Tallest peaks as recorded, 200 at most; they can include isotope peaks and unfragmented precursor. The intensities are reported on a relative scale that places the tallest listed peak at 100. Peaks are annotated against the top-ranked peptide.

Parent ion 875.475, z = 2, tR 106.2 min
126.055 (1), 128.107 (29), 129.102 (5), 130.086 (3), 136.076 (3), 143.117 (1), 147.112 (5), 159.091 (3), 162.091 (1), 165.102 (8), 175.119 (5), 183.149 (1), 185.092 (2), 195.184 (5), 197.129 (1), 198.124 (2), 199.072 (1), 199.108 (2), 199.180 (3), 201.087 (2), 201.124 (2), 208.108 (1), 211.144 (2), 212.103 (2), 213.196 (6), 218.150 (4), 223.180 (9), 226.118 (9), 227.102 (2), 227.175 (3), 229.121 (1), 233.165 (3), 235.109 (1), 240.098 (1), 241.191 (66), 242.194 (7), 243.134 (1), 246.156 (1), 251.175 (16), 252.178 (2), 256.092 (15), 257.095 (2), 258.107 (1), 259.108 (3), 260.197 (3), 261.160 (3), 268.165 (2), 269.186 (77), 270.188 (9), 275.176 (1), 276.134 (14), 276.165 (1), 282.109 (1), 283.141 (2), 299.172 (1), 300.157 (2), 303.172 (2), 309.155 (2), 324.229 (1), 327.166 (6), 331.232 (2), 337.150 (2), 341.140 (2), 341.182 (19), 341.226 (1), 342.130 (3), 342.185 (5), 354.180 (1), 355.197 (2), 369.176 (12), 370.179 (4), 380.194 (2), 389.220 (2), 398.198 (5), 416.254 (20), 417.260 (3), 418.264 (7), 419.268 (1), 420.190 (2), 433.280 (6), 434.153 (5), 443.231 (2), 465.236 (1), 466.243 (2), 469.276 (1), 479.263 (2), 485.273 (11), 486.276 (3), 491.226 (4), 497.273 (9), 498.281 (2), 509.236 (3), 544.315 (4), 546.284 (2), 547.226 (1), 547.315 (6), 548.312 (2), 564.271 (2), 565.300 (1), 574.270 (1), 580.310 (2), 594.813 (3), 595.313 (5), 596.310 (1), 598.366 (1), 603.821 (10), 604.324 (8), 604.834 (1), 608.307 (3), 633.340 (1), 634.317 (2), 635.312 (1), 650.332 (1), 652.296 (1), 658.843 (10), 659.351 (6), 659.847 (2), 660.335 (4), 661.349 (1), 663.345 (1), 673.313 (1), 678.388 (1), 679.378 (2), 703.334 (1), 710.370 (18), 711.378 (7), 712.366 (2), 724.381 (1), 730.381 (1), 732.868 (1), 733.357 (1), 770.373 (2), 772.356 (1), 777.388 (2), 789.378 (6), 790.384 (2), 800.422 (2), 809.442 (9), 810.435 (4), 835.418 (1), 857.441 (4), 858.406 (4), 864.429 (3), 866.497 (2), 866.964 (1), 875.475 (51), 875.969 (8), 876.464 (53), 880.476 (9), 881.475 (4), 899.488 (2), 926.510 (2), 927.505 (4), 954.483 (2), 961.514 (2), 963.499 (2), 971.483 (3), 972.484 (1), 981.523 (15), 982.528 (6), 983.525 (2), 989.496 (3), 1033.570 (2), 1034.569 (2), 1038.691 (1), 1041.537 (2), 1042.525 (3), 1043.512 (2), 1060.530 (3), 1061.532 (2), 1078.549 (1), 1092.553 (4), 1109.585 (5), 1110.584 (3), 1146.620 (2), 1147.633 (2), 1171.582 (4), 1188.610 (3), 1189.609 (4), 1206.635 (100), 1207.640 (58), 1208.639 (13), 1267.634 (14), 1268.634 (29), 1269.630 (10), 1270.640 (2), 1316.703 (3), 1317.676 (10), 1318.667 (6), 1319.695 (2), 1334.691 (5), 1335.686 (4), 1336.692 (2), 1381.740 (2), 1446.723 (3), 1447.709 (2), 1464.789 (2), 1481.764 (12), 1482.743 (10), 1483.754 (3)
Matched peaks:
147.112,y1 +K
218.150,y2 +A
331.232,y3 +L
418.264,y4 +S
710.370,y6 +YE
809.442,y7 +V
880.476,y8 +A
981.523,y9 +T
1109.585,y10 +Q
1206.635,y11 +P
603.821,y11²⁺
1334.691,y12 +Q
1481.764,y13 +F
269.186,b2 +[Acetyl]-IL
416.254,b3 +F
544.315,b4 +Q
129.102,y1-H2O
130.086,y1-NH3
201.124,y2-NH3
1092.553,y10-NH3
546.284,y10-H2O²⁺
1189.609,y11-NH3
594.813,y11-H2O²⁺
595.313,y11-NH3²⁺
1317.676,y12-NH3
658.843,y12-H2O²⁺
732.868,y13-NH3²⁺
251.175,b2-H2O
128.107,a1
241.191,a2
866.964,precursor-NH3²⁺
875.475,precursor²⁺
198.124,internal QP-CO
226.118,internal QP
233.165,internal LF-CO
261.160,internal LF
276.134,internal FQ
309.155,internal PQT-H2O
327.166,internal PQT
354.180,internal QPQ
389.220,internal LFQ
497.273,internal PQTAV
660.335,internal PQTAVY
136.076,imm(Y)
242.194,a2 13C
252.178,b2-H2O 13C
270.188,b2 13C
417.260,b3 13C
419.268,y4 13C
604.324,y11²⁺ 13C
659.351,y12-H2O²⁺ 13C
659.847,y12-H2O²⁺ 13C2
711.378,y6 13C
875.969,precursor²⁺ 13C
881.475,y8 13C
982.528,y9 13C
983.525,y9 13C2
1110.584,y10 13C
1207.640,y11 13C
1208.639,y11 13C2
1335.686,y12 13C
1336.692,y12 13C2
Ranked matches:
1) [Acetyl]-ILFQPQTAVYESLAK (good)
Modifications: acetylation on the N-terminus; Formula: C82H128N18O24; Monoisotopic mass: 1748.9349 Da; Explained intensity: 60%; Cleavages seen: 12 of 14; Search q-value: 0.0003; Neutral mass: 1748.935 Da; Order taken from the database: I1-L2, Y10-E11

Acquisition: Derived from Mus musculus. Recorded for this sample: strain: C57BL/6; material: jejunum enterocytes. The proteins underwent trypsin digestion. The experiment used HCD for fragmentation.